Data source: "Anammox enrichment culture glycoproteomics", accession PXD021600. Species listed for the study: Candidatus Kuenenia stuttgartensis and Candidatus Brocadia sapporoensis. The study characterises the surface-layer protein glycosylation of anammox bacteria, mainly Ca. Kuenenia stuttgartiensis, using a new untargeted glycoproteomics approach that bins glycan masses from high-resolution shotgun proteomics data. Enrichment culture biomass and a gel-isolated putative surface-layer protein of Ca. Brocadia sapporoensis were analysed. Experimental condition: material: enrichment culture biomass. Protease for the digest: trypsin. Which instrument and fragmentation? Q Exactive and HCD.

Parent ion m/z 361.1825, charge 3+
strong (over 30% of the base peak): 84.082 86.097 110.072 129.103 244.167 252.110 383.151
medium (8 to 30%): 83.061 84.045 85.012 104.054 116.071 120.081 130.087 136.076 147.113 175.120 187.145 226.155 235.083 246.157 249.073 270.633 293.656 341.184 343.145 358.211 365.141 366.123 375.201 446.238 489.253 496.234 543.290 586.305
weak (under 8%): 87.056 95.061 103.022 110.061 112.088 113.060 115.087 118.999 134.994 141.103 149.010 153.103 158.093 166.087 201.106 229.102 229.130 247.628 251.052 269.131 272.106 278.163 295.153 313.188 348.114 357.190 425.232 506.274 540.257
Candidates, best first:
1. NHMLPMNPK | 0.99
PTMs: none | Precursor mass error: +4.4 ppm | Bonds covered: 7 of 8 | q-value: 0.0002 | Neutral mass: 1080.526 Da | Residues the ladder does not order: N1-H2
Ion assignments: 86.097 (immonium L/I), 252.110 (b2), 383.151 (b3), 84.082 (immonium K-NH3), 244.167 (y2), 129.103 (y1-H2O), 110.072 (immonium H), 104.054 (immonium M), 147.113 (y1), 235.083 (b2-NH3), 343.145 (PMN internal), 130.087 (y1-NH3), 496.234 (b4), 586.305 (y5), 358.211 (y3), 341.184 (y3-NH3), 489.253 (y4), 366.123 (b3-NH3), 365.141 (b3-H2O), 293.656 (y5++), 226.155 (y2-H2O), 229.102 (PM internal), 201.106 (PM-CO internal), 87.056 (a1)